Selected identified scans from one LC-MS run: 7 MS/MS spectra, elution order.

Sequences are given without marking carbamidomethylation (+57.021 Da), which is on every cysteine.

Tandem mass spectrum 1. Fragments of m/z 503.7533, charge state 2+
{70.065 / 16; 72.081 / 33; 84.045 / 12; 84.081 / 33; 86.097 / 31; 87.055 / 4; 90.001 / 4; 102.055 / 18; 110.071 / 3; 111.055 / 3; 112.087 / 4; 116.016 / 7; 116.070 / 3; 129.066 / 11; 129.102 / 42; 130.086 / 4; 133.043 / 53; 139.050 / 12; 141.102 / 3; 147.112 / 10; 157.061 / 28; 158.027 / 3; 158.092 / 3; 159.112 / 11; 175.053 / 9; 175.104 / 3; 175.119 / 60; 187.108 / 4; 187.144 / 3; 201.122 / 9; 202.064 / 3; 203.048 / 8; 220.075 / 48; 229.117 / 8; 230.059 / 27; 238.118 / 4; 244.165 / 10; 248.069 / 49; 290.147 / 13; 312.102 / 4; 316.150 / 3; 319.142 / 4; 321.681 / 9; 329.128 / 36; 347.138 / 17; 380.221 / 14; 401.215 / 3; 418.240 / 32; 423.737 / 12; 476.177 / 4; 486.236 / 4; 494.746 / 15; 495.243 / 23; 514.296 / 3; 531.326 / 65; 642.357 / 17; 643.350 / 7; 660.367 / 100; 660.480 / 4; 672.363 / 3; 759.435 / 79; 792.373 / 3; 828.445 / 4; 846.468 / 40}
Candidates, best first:
1) CSVELKDR (confidence 0.99)
Calculated monoisotopic mass: 1005.4913 Da; Share of listed intensity explained: 80%; Bond coverage: 7 of 7; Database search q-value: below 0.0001; Taxon: Mytilus edulis
Interpreted peaks:
175.119,y1
290.147,y2
418.240,y3
531.326,y4
660.367,y5
759.435,y6
380.221,y6²⁺
846.468,y7
423.737,y7²⁺
248.069,b2
347.138,b3
476.177,b4
158.092,y1-NH3
401.215,y3-NH3
514.296,y4-NH3
642.357,y5-H2O
321.681,y5-H2O²⁺
230.059,b2-H2O
329.128,b3-H2O
133.043,a1
220.075,a2
319.142,a3
494.746,precursor-H2O²⁺
495.243,precursor-NH3²⁺
159.112,internal SV-CO
187.108,internal SV
201.122,internal VE-CO
229.117,internal VE
316.150,internal SVE
72.081,imm(V)
84.045,imm(E-H2O)
84.081,imm(K-NH3)
86.097,imm(L/I)
102.055,imm(E)
112.087,imm(R-NH3)

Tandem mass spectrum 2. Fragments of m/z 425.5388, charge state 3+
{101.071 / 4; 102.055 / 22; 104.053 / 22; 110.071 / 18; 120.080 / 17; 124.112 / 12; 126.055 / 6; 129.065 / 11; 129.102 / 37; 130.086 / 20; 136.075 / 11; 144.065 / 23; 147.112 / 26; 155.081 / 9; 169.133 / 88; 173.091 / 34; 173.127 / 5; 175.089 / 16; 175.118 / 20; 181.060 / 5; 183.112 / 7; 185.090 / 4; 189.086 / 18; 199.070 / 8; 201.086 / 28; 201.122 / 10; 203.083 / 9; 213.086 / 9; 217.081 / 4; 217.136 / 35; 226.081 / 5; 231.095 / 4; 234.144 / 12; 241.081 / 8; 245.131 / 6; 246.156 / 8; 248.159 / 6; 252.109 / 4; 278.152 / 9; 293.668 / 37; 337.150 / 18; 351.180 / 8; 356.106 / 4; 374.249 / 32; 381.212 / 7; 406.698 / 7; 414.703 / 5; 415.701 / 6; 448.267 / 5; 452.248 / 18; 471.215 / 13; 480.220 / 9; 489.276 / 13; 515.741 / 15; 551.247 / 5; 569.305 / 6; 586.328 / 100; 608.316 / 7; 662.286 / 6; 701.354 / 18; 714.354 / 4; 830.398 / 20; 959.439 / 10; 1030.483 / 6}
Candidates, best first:
1) LMAEEDPDKAR (confidence 0.99)
Calculated monoisotopic mass: 1273.5973 Da; Share of listed intensity explained: 42%; Bond coverage: 9 of 10; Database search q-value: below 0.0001; Taxon: Mytilus edulis
Interpreted peaks:
175.118,y1
246.156,y2
374.249,y3
489.276,y4
586.328,y5
293.668,y5²⁺
701.354,y6
351.180,y6²⁺
830.398,y7
415.701,y7²⁺
959.439,y8
480.220,y8²⁺
1030.483,y9
515.741,y9²⁺
245.131,b2
569.305,y5-NH3
406.698,y7-H2O²⁺
471.215,y8-H2O²⁺
217.136,a2
102.055,imm(E)
104.053,imm(M)

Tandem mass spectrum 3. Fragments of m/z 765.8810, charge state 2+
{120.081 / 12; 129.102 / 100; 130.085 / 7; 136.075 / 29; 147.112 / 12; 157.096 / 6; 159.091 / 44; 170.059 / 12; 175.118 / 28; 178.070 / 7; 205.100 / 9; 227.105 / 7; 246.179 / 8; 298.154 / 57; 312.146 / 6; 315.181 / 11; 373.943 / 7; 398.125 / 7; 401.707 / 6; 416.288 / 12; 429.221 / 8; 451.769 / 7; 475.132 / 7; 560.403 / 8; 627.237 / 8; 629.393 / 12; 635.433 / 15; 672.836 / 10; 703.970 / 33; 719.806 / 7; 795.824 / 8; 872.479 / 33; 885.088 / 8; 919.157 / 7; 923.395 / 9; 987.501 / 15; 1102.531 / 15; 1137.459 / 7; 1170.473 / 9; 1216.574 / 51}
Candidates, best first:
1) WKNDDGGEGGVGLVK (confidence 0.99)
Calculated monoisotopic mass: 1529.7474 Da; Share of listed intensity explained: 60%; Bond coverage: 9 of 14; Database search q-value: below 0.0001; Taxon: Mytilus edulis
Interpreted peaks:
147.112,y1
246.179,y2
416.288,y4
629.393,y7
872.479,y10
987.501,y11
1102.531,y12
1216.574,y13
672.836,y14²⁺
315.181,b2
429.221,b3
129.102,y1-H2O
130.085,y1-NH3
298.154,b2-NH3
157.096,internal GV
159.091,imm(W)

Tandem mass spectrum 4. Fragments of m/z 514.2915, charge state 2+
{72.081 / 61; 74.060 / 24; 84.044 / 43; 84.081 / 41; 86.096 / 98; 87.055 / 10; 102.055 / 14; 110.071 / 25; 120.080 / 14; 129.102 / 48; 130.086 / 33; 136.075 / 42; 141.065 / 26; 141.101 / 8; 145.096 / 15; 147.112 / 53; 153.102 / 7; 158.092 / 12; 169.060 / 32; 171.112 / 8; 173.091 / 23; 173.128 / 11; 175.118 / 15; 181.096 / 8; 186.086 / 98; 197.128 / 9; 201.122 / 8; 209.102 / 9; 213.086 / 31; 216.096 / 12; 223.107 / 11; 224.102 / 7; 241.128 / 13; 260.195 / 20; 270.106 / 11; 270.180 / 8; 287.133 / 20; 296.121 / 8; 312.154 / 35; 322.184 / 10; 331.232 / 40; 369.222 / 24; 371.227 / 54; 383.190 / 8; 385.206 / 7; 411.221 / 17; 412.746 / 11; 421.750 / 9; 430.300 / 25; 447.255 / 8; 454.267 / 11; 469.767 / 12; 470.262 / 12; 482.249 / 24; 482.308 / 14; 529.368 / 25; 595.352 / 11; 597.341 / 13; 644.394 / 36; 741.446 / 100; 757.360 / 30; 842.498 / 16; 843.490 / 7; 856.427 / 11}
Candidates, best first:
1) ANTPDVVALK (confidence 0.99)
Calculated monoisotopic mass: 1026.5710 Da; Share of listed intensity explained: 68%; Bond coverage: 8 of 9; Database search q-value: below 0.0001
Interpreted peaks:
147.112,y1
260.195,y2
331.232,y3
430.300,y4
529.368,y5
644.394,y6
741.446,y7
371.227,y7²⁺
842.498,y8
421.750,y8²⁺
186.086,b2
287.133,b3
129.102,y1-H2O
130.086,y1-NH3
412.746,y8-H2O²⁺
469.767,y9-H2O²⁺
470.262,y9-NH3²⁺
169.060,b2-NH3
270.106,b3-NH3
158.092,a2
171.112,internal VA
213.086,internal PD
216.096,internal NT
270.180,internal VVA
312.154,internal PDV
385.206,internal DVVA
411.221,internal PDVV
72.081,imm(V)
74.060,imm(T)
84.081,imm(K-NH3)
86.096,imm(L/I)
87.055,imm(N)

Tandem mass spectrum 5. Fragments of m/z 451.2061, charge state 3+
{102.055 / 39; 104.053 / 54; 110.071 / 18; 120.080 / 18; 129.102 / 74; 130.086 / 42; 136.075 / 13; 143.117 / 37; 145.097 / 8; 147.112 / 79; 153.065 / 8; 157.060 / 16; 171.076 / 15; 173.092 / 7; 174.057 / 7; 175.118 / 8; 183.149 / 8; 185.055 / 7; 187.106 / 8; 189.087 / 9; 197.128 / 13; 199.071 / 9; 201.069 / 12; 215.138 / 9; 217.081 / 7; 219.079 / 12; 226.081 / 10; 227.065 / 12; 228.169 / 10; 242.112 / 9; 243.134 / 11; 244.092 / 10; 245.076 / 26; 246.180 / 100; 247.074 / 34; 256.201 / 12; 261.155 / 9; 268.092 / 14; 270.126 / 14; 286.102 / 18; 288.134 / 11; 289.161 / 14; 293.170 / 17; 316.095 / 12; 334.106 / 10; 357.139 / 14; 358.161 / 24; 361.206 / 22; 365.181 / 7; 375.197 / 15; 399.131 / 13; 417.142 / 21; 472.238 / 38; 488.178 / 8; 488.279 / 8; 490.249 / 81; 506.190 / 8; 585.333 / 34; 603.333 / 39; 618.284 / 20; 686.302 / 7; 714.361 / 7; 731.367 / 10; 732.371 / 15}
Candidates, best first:
1) MDSTANEIEDVK (confidence 0.99)
Calculated monoisotopic mass: 1350.5973 Da; Share of listed intensity explained: 67%; Bond coverage: 9 of 11; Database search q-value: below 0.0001; Taxon: Mytilus edulis
Interpreted peaks:
147.112,y1
246.180,y2
361.206,y3
490.249,y4
603.333,y5
732.371,y6
247.074,b2
334.106,b3
506.190,b5
129.102,y1-H2O
130.086,y1-NH3
228.169,y2-H2O
472.238,y4-H2O
714.361,y6-H2O
316.095,b3-H2O
417.142,b4-H2O
488.178,b5-H2O
219.079,a2
145.097,internal TA-CO
171.076,internal ST-H2O
173.092,internal TA
189.087,internal ST
215.138,internal EI-CO
217.081,internal ED-CO
226.081,internal NE-H2O
227.065,internal ED-H2O
243.134,internal EI
244.092,internal NE
245.076,internal ED
358.161,internal IED
102.055,imm(E)
104.053,imm(M)

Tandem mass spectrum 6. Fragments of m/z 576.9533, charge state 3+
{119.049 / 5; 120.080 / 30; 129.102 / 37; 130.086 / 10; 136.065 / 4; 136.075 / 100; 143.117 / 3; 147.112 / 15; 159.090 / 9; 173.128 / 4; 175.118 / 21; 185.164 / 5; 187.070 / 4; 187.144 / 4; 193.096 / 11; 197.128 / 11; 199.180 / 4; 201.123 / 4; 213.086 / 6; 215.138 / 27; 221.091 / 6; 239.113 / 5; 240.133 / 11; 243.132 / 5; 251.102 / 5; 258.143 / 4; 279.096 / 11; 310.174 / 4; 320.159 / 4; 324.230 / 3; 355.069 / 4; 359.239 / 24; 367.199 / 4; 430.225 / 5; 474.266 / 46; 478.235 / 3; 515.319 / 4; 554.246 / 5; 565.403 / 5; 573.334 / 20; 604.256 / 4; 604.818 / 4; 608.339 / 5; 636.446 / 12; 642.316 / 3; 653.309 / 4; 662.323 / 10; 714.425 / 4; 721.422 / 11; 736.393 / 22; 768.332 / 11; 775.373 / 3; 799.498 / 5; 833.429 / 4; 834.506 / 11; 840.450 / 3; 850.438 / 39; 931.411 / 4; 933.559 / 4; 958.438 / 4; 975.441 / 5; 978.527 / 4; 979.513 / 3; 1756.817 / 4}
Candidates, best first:
1) ELYDTEKNYVDALR (confidence 0.99)
Calculated monoisotopic mass: 1727.8366 Da; Share of listed intensity explained: 54%; Bond coverage: 10 of 13; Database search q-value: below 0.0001; Taxon: Mytilus edulis
Interpreted peaks:
175.118,y1
359.239,y3
474.266,y4
573.334,y5
736.393,y6
850.438,y7
978.527,y8
604.818,y10²⁺
662.323,y11²⁺
243.132,b2
604.256,b5-H2O
975.441,b8-H2O
215.138,a2
187.070,internal DA
240.133,internal EK-H2O
251.102,internal YD-CO
258.143,internal EK
279.096,internal YD
136.075,imm(Y)

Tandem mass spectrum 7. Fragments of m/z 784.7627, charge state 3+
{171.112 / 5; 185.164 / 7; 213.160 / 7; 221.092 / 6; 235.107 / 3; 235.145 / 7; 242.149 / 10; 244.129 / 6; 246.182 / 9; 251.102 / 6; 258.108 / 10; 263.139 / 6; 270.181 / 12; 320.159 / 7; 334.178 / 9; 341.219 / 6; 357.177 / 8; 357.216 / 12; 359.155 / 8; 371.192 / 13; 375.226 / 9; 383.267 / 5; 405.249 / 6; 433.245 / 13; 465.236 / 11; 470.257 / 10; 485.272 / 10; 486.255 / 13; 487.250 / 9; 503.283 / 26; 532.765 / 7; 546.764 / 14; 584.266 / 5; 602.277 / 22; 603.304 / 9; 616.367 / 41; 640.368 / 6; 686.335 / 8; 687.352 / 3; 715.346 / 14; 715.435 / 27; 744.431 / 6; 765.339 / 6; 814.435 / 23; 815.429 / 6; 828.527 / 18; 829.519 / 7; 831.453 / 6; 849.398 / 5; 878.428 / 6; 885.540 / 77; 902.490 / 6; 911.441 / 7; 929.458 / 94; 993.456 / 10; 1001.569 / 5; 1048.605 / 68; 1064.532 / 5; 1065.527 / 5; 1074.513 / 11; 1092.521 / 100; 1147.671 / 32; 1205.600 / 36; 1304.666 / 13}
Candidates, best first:
1) SGVDKDIVDYIVYGIVIQEVK (confidence 0.99)
Calculated monoisotopic mass: 2351.2624 Da; Share of listed intensity explained: 88%; Bond coverage: 16 of 20; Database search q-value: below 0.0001; Taxon: Mytilus edulis
Interpreted peaks:
246.182,y2
375.226,y3
503.283,y4
616.367,y5
715.435,y6
828.527,y7
885.540,y8
1048.605,y9
1147.671,y10
244.129,b3
359.155,b4
487.250,b5
602.277,b6
814.435,b8
929.458,b9
465.236,b9²⁺
1092.521,b10
546.764,b10²⁺
1205.600,b11
603.304,b11²⁺
1304.666,b12
357.216,y3-H2O
485.272,y4-H2O
486.255,y4-NH3
584.266,b6-H2O
911.441,b9-H2O
1074.513,b10-H2O
1064.532,a10
171.112,internal GI
185.164,internal IV-CO
213.160,internal IV
221.092,internal YG
235.145,internal VY-CO
242.149,internal IQ
258.108,internal QE
263.139,internal VY
270.181,internal GIV
320.159,internal VYG
334.178,internal YGI
341.219,internal VIQ
357.177,internal QEV
371.192,internal IQE
383.267,internal GIVI
433.245,internal IVYG
470.257,internal VIQE
1065.527,a10 13C

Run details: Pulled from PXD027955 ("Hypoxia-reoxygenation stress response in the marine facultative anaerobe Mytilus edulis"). The sample derives from Mytilus edulis. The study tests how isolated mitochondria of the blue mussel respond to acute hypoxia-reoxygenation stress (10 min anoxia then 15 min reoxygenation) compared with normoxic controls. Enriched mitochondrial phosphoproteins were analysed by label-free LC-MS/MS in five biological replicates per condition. Enzyme: trypsin. The measurements were made on Q Exactive.